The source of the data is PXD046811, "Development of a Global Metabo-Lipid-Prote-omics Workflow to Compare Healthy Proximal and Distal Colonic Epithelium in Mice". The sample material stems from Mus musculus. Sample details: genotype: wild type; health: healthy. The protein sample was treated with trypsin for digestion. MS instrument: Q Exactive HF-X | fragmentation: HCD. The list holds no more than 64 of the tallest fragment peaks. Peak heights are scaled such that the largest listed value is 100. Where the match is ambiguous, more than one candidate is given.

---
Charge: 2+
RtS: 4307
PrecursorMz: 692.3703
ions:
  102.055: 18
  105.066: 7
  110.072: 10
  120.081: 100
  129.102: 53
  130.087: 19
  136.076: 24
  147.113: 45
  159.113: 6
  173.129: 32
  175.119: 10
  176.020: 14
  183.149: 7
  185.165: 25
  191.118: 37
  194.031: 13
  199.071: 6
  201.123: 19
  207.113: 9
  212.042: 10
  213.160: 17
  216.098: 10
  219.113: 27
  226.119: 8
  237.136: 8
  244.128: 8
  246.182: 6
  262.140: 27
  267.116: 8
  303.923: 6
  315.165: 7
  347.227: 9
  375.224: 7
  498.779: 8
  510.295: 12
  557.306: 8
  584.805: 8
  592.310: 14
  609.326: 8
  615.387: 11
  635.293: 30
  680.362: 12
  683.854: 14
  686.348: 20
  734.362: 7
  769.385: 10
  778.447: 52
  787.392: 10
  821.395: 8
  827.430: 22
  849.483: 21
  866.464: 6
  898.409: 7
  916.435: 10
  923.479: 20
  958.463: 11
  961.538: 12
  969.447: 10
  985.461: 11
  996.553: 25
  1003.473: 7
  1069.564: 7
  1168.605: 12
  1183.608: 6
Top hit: SLNNKFASFIDK (0.99)
Formula: C63H98N16O19
Mass error: +4.8 ppm
Explained intensity: 39%
Bonds covered: 8 of 11
Source protein: Keratin, type II cytoskeletal 8 (Krt8, P11679)
Species: Mus musculus
Labelled peaks:
m/z 147.113: y1
m/z 262.140: y2
m/z 375.224: y3
m/z 609.326: y5
m/z 680.362: y6
m/z 827.430: y7
m/z 1069.564: y9
m/z 1183.608: y10
m/z 592.310: y10++
m/z 201.123: b2
m/z 315.165: b3
m/z 557.306: b5
m/z 129.102: y1-H2O
m/z 130.087: y1-NH3
m/z 244.128: y2-H2O
m/z 173.129: a2
m/z 683.854: p-NH3++
m/z 120.081: imm F